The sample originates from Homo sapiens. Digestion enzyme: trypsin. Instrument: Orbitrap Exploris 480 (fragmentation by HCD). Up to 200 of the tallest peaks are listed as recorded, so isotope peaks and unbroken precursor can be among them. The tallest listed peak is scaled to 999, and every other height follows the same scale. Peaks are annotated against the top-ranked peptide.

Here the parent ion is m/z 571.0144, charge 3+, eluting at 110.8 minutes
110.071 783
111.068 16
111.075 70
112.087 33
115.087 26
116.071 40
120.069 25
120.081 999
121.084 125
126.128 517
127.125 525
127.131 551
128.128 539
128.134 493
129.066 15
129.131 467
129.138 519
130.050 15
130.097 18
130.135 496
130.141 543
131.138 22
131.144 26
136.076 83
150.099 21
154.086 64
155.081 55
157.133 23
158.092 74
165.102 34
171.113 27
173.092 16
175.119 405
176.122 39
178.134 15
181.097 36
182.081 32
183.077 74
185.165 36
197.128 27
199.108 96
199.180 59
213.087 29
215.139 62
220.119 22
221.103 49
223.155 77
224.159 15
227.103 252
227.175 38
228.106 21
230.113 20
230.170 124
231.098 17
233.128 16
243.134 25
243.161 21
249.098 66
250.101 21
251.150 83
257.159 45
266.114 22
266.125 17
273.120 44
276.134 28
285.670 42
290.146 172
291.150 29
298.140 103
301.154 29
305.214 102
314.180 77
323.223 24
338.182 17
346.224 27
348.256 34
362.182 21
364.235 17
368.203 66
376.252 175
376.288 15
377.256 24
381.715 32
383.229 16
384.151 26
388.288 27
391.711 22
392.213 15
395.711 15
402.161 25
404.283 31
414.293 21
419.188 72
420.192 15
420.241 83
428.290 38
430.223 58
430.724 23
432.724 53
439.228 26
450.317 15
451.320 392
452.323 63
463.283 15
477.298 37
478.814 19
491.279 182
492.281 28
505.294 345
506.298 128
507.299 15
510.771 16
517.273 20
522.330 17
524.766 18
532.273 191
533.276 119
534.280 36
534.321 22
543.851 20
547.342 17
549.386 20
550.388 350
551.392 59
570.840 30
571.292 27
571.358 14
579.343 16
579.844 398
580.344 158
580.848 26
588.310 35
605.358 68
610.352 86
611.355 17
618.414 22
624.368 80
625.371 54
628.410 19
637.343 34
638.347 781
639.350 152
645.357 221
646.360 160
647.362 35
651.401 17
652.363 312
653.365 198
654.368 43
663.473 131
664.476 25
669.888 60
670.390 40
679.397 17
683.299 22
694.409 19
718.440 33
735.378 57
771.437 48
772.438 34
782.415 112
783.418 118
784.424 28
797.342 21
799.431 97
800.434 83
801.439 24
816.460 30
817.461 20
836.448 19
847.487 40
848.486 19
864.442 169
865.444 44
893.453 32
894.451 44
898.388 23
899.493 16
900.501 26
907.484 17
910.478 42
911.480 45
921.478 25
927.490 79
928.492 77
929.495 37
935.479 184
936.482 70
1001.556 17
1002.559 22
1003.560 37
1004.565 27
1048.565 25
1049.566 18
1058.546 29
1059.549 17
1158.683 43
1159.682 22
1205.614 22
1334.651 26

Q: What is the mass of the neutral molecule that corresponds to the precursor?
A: It comes to 1710.021 Da, via (m/z − 1.00728) × 3.

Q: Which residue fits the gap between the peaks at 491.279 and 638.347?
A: The residue mass of phenylalanine (F) is 147.068, which matches the gap of 147.068.

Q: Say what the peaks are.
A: 451.320 is y1, 550.388 is y2, 663.473 is y3, 420.241 is b1, 491.279 is b2, 638.347 is b3, 864.442 is b5, 935.479 is b6, 1048.565 is b7, 463.283 is a2, 610.352 is a3, 836.448 is a5, 907.484 is a6, 298.140 is PEA internal, 120.081 is imm. F, 305.214 is cleaved tag, 126.128 is tag reporter, 127.125 is tag reporter, 127.131 is tag reporter, 128.128 is tag reporter, 128.134 is tag reporter, 129.131 is tag reporter, 129.138 is tag reporter, 130.135 is tag reporter, 130.141 is tag reporter, 131.138 is tag reporter, 131.144 is tag reporter, 121.084 is imm. F M+1, 452.323 is y1 M+1, 492.281 is b2 M+1, 551.392 is y2 M+1, 611.355 is a3 M+1, 639.350 is b3 M+1, 664.476 is y3 M+1, 865.444 is b5 M+1, 936.482 is b6 M+1, 1049.566 is b7 M+1

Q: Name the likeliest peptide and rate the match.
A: (tmtpro)-DAFPEAIIVK(tmtpro)
ID confidence: confident, 99%
Next best: none found

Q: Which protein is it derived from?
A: NADH dehydrogenase [ubiquinone] 1 alpha subcomplex subunit 9, mitochondrial (NDUFA9, Q16795), residues 193 to 202.